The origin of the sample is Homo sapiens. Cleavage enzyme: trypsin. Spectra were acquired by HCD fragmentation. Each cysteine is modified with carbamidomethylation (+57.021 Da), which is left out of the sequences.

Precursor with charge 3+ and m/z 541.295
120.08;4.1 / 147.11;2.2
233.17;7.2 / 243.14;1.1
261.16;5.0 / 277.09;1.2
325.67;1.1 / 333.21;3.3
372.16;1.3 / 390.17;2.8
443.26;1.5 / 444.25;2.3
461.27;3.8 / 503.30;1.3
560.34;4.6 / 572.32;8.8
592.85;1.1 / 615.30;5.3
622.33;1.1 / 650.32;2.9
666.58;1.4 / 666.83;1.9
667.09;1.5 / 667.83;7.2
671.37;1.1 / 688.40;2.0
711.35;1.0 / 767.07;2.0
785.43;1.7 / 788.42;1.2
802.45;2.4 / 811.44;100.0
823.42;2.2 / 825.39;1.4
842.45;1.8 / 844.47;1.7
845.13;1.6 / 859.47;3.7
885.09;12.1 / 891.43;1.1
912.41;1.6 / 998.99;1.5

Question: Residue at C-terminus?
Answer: K, that is, lysine.

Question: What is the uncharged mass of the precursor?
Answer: The m/z less the proton mass (1.00728), all multiplied by 3, is 1620.863 Da.

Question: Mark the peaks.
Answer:
  147.11 y1 +K
  333.21 y3 +SV
  461.27 y4 +Q
  560.34 y5 +V
  688.40 y6 +Q
  802.45 y7 +N
  859.47 y8 +G
  261.16 b2 +LF
  650.32 b5 +LEM[+15.9949]
  443.26 y4-H2O
  444.25 y4-NH3
  671.37 y6-NH3
  842.45 y8-NH3
  233.17 a2
  622.33 a5
  811.44 p++
  120.08 imm F

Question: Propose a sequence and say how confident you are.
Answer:
1) LFLEM[+15.9949]IGNQVQSVK (confidence 0.99)

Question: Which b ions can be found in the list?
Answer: b2 and b5.